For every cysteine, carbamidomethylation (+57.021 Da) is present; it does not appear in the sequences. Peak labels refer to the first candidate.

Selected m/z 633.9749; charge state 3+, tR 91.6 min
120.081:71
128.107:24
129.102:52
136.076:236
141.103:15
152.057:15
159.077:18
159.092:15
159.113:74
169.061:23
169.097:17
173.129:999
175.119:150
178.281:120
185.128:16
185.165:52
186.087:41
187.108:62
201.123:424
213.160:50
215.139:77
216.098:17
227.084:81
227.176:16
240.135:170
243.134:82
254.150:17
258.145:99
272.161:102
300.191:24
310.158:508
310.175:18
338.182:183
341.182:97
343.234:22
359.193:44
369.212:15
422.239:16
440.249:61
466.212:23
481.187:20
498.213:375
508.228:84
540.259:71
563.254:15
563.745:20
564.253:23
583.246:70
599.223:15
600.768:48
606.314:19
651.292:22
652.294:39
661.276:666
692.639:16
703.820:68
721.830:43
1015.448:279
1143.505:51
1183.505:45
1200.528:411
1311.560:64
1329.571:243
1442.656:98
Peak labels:
m/z 175.119: y1
m/z 338.182: y2
m/z 498.213: y3
m/z 661.276: y4
m/z 1015.448: y5
m/z 508.228: y5++
m/z 1143.505: y6
m/z 1200.528: y7
m/z 600.768: y7++
m/z 1329.571: y8
m/z 1442.656: y9
m/z 721.830: y9++
m/z 201.123: b2
m/z 272.161: b3
m/z 359.193: b4
m/z 481.187: y3-NH3
m/z 563.745: y6-NH3++
m/z 1183.505: y7-NH3
m/z 1311.560: y8-H2O
m/z 254.150: b3-H2O
m/z 341.182: b4-H2O
m/z 440.249: b5-H2O
m/z 173.129: a2
m/z 159.077: internal-AS
m/z 159.113: internal-SV-CO
m/z 169.097: internal-SV-H2O
m/z 185.128: internal-LA
m/z 185.165: internal-VL-CO
m/z 186.087: internal-GQ
m/z 187.108: internal-SV
m/z 213.160: internal-VL
m/z 215.139: internal-LE-CO
m/z 240.135: internal-ASV-H2O
m/z 243.134: internal-LE
m/z 258.145: internal-ASV
m/z 300.191: internal-SVL
m/z 540.259: internal-GQK(+226.08)
m/z 136.076: Imm-Y
Interpretation: SLASVLEGQK(+226.08)YCYR 0.90
Mods: biotinylation on K10 | Calculated mass: 1898.9019 Da | Precursor mass error: +0.5 ppm | Share of listed intensity explained: 81% | Backbone bonds with an ion: 12 of 13 | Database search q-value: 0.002 | Species: Mus musculus

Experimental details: This sample is of Mus musculus origin. Digestion was done with trypsin. Instrument = LTQ Orbitrap; fragmentation = HCD.